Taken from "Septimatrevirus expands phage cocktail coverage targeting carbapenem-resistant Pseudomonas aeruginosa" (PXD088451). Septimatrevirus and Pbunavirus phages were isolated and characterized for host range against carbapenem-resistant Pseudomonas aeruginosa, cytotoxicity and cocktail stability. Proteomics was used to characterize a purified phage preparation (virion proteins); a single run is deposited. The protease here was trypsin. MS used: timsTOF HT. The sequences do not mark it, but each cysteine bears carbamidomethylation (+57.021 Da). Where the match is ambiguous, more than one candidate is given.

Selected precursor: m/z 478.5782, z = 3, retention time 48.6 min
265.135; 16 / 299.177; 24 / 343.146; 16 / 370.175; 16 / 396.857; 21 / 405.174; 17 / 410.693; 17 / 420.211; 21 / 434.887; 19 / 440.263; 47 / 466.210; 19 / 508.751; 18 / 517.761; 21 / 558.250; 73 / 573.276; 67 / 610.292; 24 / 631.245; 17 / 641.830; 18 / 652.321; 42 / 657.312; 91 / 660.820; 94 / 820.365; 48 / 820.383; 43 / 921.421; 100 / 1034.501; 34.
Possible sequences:
  LTGQLTYVHDMR | almost certain
Modified residues: none | Precursor mass error: -0.4 ppm | Explained intensity: 68% | Cleavages seen: 7 of 11 | Precursor neutral mass: 1432.713 Da | Residues the ladder does not order: G3-Q4, H9-R12
Ion assignments:
265.135; 16 (none) / 299.177; 24 (none) / 343.146; 16 (none) / 370.175; 16 (none) / 396.857; 21 (none) / 405.174; 17 (none) / 410.693; 17 (y6++) / 420.211; 21 (none) / 434.887; 19 (none) / 440.263; 47 (none) / 466.210; 19 (none) / 508.751; 18 (y8-H2O++) / 517.761; 21 (y8++) / 558.250; 73 (y4+) / 573.276; 67 (y9-NH3++) / 610.292; 24 (y10++) / 631.245; 17 (none) / 641.830; 18 (none) / 652.321; 42 (y11-NH3++) / 657.312; 91 (y5+) / 660.820; 94 (y11++) / 820.365; 48 (none) / 820.383; 43 (y6+) / 921.421; 100 (y7+) / 1034.501; 34 (y8+).